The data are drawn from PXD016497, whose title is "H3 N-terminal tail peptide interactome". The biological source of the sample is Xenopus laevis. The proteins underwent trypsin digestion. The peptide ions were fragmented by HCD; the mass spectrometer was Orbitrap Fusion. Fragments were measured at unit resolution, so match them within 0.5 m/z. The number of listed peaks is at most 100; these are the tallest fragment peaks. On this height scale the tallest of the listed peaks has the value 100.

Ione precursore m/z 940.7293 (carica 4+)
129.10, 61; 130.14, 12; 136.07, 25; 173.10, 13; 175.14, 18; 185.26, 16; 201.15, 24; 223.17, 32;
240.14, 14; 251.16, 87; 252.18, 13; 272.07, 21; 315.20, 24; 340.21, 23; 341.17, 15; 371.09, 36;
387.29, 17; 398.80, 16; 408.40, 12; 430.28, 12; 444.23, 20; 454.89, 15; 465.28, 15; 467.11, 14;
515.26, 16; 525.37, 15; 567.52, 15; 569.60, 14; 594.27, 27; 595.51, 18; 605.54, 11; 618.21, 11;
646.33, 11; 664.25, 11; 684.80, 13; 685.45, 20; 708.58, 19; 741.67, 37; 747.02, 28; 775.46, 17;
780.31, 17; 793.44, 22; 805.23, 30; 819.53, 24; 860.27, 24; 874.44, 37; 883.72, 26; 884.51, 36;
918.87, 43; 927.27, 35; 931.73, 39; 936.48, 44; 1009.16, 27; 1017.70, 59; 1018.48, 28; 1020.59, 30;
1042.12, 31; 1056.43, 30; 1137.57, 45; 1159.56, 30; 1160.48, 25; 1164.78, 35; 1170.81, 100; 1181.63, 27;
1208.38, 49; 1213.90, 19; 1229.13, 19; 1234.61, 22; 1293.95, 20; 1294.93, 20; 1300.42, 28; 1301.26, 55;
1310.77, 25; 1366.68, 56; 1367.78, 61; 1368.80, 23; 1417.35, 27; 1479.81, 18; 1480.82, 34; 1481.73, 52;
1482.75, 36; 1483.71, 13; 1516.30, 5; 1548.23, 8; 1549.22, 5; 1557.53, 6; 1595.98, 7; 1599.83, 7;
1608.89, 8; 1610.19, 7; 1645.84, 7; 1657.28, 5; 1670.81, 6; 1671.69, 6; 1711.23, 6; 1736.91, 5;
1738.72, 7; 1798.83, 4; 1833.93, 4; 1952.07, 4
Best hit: HLVDEPQNLIKQNCDQFEKLGEYGFQNALIVR with an M+1 precursor [leaning, 65%]; else HLVDEPQNLIKQNCDQFEKLGEYGFQ[Deamidated]NALIVR [doubtful, 25%]
The 1 Da shift has two readings: isotope or deamidation.
Protein: Albumin (ALB, P02769) | Protein positions: 402-433 | Organism: Bos taurus
Ion assignments (first sequence): 136.07 -> imm. Y; 175.14 -> y1; 223.17 -> a2; 251.16 -> b2; 387.29 -> y3; 465.28 -> b4; 467.11 -> b8++; 594.27 -> b5; 685.45 -> y6; 708.58 -> b12++; 819.53 -> b7; 874.44 -> b15++; 1017.70 -> y9; 1137.57 -> y29+++; 1159.56 -> b10; 1160.48 -> b10 iso1; 1208.38 -> y31+++; 1366.68 -> y12; 1479.81 -> y13; 1736.91 -> y15